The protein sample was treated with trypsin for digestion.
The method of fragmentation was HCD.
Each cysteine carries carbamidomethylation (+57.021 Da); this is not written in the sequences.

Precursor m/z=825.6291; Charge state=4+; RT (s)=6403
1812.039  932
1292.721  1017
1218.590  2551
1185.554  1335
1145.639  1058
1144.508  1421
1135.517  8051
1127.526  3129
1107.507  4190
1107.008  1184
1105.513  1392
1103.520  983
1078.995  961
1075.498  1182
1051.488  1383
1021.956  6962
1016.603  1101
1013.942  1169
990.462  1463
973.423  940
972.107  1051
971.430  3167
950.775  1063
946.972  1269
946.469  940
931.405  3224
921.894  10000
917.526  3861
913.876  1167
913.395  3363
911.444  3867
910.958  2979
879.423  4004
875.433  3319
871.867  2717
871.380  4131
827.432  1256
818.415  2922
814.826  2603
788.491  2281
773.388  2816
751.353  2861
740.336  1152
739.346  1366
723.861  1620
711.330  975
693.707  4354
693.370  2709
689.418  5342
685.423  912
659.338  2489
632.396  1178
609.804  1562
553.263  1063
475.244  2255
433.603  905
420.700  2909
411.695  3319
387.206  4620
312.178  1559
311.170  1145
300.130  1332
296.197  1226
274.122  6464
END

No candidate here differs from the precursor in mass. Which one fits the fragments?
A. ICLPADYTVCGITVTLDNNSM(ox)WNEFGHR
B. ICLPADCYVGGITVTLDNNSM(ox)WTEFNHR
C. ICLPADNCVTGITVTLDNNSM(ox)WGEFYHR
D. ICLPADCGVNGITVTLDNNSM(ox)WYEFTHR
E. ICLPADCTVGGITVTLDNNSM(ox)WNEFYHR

E, which is ICLPADCTVGGITVTLDNNSM(ox)WNEFYHR. Looking at matched b and y ions, we get 3 for A, 3 for B, 6 for C, 3 for D and 15 for E.

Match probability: 0.99
Fragment assignments:
y2 +HR: 312.178
y3 +Y: 475.244
y5 +EF: 751.353
y7 +WN: 1051.488
y12^2: 814.826
y13^2 +L: 871.380
y14^2 +T: 921.894
y15^2 +V: 971.430
y16^2 +T: 1021.956
y18^2 +GI: 1107.008
y19^2 +G: 1135.517
b2 +IC: 274.122
b3 +L: 387.206
b8: 931.405
b11 +VGG: 1144.508
y19-64^2: 1103.520
b8-18: 913.395